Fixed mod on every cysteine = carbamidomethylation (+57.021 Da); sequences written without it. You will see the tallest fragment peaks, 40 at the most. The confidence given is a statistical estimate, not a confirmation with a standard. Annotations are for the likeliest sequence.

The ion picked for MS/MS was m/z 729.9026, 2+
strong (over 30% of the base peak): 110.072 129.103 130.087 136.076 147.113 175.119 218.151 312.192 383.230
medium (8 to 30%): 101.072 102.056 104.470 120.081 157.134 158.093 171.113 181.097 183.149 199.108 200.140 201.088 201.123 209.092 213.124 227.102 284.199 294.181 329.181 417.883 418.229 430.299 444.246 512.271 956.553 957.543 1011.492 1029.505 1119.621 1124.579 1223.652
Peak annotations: [(147.113, "y1"), (218.151, "y2"), (430.299, "y4"), (956.553, "y9"), (1119.621, "y10"), (227.102, "b2"), (1029.505, "b9"), (129.103, "y1-H2O"), (130.087, "y1-NH3"), (200.140, "y2-H2O"), (201.123, "y2-NH3"), (209.092, "b2-H2O"), (1011.492, "b9-H2O"), (1124.579, "b10-H2O"), (1223.652, "b11-H2O"), (102.056, "a1"), (199.108, "a2"), (312.192, "a3"), (171.113, "internal-VA"), (284.199, "internal-LVA"), (136.076, "imm(Y)")]
Proposed peptide: EPIYGTRPDLVAK
ID confidence: 99%
Alternatives: none in contention
Matched intensity: 65%; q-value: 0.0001; Organism: Bordetella bronchiseptica

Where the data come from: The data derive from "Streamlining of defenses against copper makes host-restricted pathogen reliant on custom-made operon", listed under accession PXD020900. Biological source: Bordetella bronchiseptica. Protease for the digest: trypsin. Mass spectrometer: Q Exactive.